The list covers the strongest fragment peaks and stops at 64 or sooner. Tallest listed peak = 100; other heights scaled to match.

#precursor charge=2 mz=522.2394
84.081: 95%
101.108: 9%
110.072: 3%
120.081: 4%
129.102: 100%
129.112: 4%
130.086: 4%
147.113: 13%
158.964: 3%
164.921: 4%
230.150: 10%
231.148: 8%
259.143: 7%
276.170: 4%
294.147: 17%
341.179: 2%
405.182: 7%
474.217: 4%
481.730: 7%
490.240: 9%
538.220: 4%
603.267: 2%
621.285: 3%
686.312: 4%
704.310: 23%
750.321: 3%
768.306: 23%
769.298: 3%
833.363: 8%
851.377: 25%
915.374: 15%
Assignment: KFTEDEM[+15.9949]K
P(correct): 99%
Calculated mass: 1042.4641 Da | Precursor mass error: +0.1 ppm | Intensity explained: 91% | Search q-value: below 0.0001 | Source protein: Coatomer subunit gamma (SEC21, P32074) | Protein's organism: Saccharomyces cerevisiae | Stretches of unproven order: T3-E4
Identified fragments:
y1+	147.11
y2+	294.15
y4+	538.22
y6+	768.31
y7+	915.37
b2+	276.17
b5+	621.29
b6+	750.32
y1-H2O+	129.10
y1-NH3+	130.09
y2-CH4SO+	230.15
y3-H2O+	405.18
y4-CH4SO+	474.22
y6-CH4SO+	704.31
y7-CH4SO+	851.38
b2-NH3+	259.14
b7-CH4SO+	833.36
a1+	101.11
precursor-CH4SO++	490.24
immonium K-NH3	84.08
immonium F	120.08

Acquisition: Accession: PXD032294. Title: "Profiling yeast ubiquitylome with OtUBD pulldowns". Sample species: Saccharomyces cerevisiae. Experimental condition: material: whole cell lysate, affinity pulldown eluate; medium: YPD; time: mid-exponential phase. The proteins were cleaved with trypsin. These spectra were measured on Q Exactive.